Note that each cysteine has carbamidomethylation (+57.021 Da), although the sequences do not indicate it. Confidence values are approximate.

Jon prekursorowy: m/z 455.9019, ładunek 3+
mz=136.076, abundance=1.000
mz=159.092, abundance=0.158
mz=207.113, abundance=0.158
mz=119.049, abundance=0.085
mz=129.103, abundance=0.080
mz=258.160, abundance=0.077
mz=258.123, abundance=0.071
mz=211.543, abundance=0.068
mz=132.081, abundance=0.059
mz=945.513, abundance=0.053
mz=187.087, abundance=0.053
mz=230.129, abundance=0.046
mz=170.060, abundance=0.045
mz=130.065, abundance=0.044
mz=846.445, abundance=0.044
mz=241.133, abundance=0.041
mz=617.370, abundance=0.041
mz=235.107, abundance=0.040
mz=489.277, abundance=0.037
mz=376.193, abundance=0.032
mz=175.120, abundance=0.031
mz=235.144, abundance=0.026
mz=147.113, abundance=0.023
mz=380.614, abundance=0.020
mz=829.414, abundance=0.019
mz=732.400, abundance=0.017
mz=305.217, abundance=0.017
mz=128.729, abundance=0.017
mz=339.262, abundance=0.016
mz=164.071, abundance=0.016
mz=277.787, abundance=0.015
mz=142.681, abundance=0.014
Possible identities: {"YAWVNDKINSR": "99%"}
Elemental formula: C61H92N18O18; Theoretical neutral mass: 1364.6837 Da; Precursor mass error: +0.1 ppm; Bonds covered: 8 of 10; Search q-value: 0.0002; From protein: Nitrous-oxide reductase (nosZ, Q59105); Measured neutral mass: 1364.684 Da; Order not fixed by the main ion series: Y1-A2, N9-S10
Peaks accounted for:
136.08: immonium Y
159.09: immonium W
207.11: a2
258.12: internal AW
945.51: y8
230.13: internal AW-CO
846.45: y7
617.37: y5
235.11: b2
489.28: y4
376.19: y3
175.12: y1
829.41: y7-NH3
732.40: y6

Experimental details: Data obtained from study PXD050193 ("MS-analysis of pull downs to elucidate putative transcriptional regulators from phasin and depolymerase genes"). The sample was prepared from Cupriavidus necator H16. Sample details: strain: Re2058/pCB113 (derived from H16); material: promoter pull-down eluate from crude protein extract; medium: mineral salts medium with canola oil and urea; treatment: promoter DNA pull-down. Enzymatic digestion was performed using trypsin. Instrument = Q Exactive HF. Charge deconvolution was applied to those fragments whose charge was readable.